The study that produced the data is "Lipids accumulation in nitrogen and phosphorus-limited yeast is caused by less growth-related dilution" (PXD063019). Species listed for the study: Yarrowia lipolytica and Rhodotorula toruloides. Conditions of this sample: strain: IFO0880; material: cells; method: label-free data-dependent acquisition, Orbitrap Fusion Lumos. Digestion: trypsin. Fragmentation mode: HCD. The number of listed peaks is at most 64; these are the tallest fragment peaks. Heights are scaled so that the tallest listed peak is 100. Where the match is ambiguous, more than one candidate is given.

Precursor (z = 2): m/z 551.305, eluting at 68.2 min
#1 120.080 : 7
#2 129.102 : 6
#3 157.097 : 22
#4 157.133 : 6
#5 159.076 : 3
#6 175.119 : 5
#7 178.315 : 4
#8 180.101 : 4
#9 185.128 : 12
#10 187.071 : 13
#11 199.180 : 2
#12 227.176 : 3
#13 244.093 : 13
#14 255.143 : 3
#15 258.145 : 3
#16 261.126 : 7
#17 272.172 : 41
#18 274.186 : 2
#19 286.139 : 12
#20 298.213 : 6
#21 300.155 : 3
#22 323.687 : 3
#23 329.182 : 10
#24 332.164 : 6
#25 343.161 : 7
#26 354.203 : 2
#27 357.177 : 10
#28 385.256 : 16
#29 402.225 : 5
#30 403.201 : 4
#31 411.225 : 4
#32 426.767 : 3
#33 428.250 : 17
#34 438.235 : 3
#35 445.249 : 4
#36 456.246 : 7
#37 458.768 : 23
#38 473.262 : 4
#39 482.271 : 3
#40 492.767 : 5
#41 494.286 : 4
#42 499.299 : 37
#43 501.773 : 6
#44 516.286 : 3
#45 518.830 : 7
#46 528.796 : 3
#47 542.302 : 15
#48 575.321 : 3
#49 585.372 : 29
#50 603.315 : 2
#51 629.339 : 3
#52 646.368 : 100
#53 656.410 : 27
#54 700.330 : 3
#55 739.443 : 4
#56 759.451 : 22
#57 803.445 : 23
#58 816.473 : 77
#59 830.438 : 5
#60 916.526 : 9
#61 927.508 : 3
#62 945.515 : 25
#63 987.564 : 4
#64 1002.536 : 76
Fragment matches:
175.119 y1 +R
272.172 y2 +P
385.256 y3 +L
499.299 y4 +N
646.368 y5 +F
323.687 y5^2
759.451 y6 +L
816.473 y7 +G
945.515 y8 +E
473.262 y8^2
1002.536 y9 +G
501.773 y9^2
157.097 b2 +VG
286.139 b3 +E
343.161 b4 +G
456.246 b5 +L
603.315 b6 +F
830.438 b8 +NL
255.143 y2-NH3
482.271 y4-NH3
629.339 y5-NH3
492.767 y9-H2O^2
438.235 b5-H2O
700.330 b7-NH3
129.102 a2
258.145 a3
428.250 a5
575.321 a6
542.302 parent-H2O^2
159.076 int. GE-CO
187.071 int. GE
244.093 int. GEG
300.155 int. EGL
357.177 int. GEGL
120.080 immonium F
Top hit: VGEGLFNLPR 99%
Mods: none
Molecular formula: C50H80N14O14
Calculated mass: 1100.5978 Da
Cleavages seen: 9 of 9
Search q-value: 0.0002
Neutral mass: 1100.595 Da
Order not shown by the fragments: none